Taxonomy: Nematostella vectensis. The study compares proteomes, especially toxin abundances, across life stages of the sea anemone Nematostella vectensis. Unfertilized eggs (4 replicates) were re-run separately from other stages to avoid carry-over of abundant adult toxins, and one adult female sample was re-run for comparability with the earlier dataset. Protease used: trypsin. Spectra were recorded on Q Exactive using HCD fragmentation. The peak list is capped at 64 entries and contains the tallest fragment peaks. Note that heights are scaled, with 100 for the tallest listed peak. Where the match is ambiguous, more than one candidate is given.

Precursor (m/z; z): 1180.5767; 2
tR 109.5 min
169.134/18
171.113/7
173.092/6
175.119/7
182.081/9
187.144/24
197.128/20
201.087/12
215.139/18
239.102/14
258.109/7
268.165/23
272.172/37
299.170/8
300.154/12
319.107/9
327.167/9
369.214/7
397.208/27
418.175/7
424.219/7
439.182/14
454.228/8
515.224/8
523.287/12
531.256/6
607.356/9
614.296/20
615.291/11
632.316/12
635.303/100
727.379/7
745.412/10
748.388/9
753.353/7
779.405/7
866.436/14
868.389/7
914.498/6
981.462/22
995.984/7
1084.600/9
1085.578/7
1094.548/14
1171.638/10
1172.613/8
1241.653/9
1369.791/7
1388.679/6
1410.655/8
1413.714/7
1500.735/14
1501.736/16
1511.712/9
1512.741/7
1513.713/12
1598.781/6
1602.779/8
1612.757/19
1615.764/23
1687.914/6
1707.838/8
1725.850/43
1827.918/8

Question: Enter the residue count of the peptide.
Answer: A total of 23 residues.

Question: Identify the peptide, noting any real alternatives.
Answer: TLTGC(cam)VIDSGDGVTHVIPVAEGY
How sure: secure, 99%
Alternatives: n/a

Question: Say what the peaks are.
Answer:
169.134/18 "none"
171.113/7 "int VA"
173.092/6 "int AE-CO"
175.119/7 "none"
182.081/9 "y1+"
187.144/24 "a2+"
197.128/20 "b2-H2O+"
201.087/12 "int AE"
215.139/18 "b2+"
239.102/14 "y2+"
258.109/7 "int AEG"
268.165/23 "int PVA"
272.172/37 "none"
299.170/8 "none"
300.154/12 "int VAE"
319.107/9 "int TGC(cam)"
327.167/9 "none"
369.214/7 "none"
397.208/27 "int PVAE"
418.175/7 "int TGC(cam)V"
424.219/7 "none"
439.182/14 "y4+"
454.228/8 "int PVAEG"
515.224/8 "b5-H2O+"
523.287/12 "none"
531.256/6 "none"
607.356/9 "none"
614.296/20 "b6-H2O+"
615.291/11 "none"
632.316/12 "b6+"
635.303/100 "y6+"
727.379/7 "b7-H2O+"
745.412/10 "none"
748.388/9 "y7+"
753.353/7 "none"
779.405/7 "none"
866.436/14 "none"
868.389/7 "none"
914.498/6 "none"
981.462/22 "none"
995.984/7 "none"
1084.600/9 "none"
1085.578/7 "none"
1094.548/14 "none"
1171.638/10 "none"
1172.613/8 "none"
1241.653/9 "y12+"
1369.791/7 "none"
1388.679/6 "none"
1410.655/8 "none"
1413.714/7 "y14+"
1500.735/14 "y15+"
1501.736/16 "y15+ 13C"
1511.712/9 "none"
1512.741/7 "none"
1513.713/12 "b15+"
1598.781/6 "none"
1602.779/8 "none"
1612.757/19 "b16+"
1615.764/23 "y16+"
1687.914/6 "none"
1707.838/8 "b17-H2O+"
1725.850/43 "b17+"
1827.918/8 "y18+"

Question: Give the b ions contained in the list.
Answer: b2, b6, b15, b16 and b17.

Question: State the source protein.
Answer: Actin-related protein 3 (NEMVEDRAFT_v1g165941, A7S3B3), residues 162 to 184.

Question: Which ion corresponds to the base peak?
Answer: The peak at m/z 635.303 is y6+: the last 6 residues (PVAEGY), charge 1+.